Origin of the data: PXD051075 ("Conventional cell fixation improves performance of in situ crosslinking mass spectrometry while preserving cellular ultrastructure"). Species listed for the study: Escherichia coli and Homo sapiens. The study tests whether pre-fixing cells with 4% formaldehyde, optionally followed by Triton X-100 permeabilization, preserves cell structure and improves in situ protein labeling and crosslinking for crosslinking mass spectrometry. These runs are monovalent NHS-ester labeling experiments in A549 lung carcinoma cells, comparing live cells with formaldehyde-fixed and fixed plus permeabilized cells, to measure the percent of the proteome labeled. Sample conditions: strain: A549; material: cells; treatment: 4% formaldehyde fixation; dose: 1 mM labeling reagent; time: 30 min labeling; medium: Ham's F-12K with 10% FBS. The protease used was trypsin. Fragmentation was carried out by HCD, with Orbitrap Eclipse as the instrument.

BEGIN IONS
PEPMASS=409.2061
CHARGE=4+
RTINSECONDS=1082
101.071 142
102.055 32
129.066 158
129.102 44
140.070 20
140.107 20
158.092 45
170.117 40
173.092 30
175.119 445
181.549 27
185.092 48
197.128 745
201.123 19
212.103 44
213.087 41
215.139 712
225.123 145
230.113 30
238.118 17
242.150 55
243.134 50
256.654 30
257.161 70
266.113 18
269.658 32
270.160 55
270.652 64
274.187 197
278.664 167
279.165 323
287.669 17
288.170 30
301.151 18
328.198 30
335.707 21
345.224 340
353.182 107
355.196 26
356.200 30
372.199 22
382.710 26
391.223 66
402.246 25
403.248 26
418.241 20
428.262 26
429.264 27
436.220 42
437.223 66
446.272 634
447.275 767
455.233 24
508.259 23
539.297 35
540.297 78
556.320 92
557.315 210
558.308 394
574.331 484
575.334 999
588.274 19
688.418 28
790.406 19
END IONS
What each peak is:
175.119,y1 +R
345.224,y3 +GL
446.272,y4 +T
158.092,y1-17
328.198,y3-17
428.262,y4-18
101.071,immonium Q
Leading candidate: SGQC(cam)SC(cam)RPRVTGLR
ID confidence: unlikely, 35%